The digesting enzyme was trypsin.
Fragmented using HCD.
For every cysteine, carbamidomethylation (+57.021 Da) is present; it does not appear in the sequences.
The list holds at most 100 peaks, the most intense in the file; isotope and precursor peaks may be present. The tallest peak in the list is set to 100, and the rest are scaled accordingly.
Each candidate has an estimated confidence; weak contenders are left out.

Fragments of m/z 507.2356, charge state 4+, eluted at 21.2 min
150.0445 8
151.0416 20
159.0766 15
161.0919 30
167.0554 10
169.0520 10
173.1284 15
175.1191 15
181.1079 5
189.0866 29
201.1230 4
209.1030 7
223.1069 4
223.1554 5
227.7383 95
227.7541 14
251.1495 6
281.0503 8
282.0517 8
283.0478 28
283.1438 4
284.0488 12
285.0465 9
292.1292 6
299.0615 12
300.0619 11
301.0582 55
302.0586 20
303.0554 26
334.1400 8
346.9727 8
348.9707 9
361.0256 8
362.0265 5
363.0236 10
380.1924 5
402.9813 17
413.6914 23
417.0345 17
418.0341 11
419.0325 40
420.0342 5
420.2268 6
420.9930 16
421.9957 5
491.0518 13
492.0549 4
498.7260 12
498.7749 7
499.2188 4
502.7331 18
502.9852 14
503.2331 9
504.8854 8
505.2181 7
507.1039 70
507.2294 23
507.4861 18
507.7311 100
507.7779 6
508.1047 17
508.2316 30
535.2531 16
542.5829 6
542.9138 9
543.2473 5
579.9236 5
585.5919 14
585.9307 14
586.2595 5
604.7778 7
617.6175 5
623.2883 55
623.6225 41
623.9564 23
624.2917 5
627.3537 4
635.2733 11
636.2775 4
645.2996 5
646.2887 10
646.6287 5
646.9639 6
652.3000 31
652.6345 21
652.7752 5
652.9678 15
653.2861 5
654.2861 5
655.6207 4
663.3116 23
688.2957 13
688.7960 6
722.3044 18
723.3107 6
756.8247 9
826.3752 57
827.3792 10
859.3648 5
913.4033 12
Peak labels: 175.1191 y1 +R, 635.2733 y6, 722.3044 y7 +S, 859.3648 y8 +H, 652.7752 y13^2+, 688.2957 y14^2+ +A, 756.8247 y15^2+ +H, 504.8854 y15^3+, 542.5829 y16^3+ +L, 585.5919 y17^3+ +E, 623.2883 y18^3+ +L, 652.3000 y19^3+ +S, 159.0766 b2 +AS, 502.7331 prec-H2O^4+, 502.9852 prec-NH3^4+, 380.1924 internal ELH, 503.2331 prec-NH3^4+ M+1, 505.2181 y15^3+ M+1, 542.9138 y16^3+ M+1, 543.2473 y16^3+ M+2, 585.9307 y17^3+ M+1, 586.2595 y17^3+ M+2, 623.6225 y18^3+ M+1, 623.9564 y18^3+ M+2, 624.2917 y18^3+ M+3, 636.2775 y6 M+1, 652.6345 y19^3+ M+1, 652.9678 y19^3+ M+2, 688.7960 y14^2+ M+1, 723.3107 y7 M+1
Leading candidate: ASLELHAATASDHSSSGNDR, probability 99%
Mass error: -0.7 ppm
Share of listed intensity explained: 27%
Cleavages seen: 11 of 19
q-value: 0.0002
Observed mass: 2024.913 Da
Order taken from the database: A8-D12, S15-D19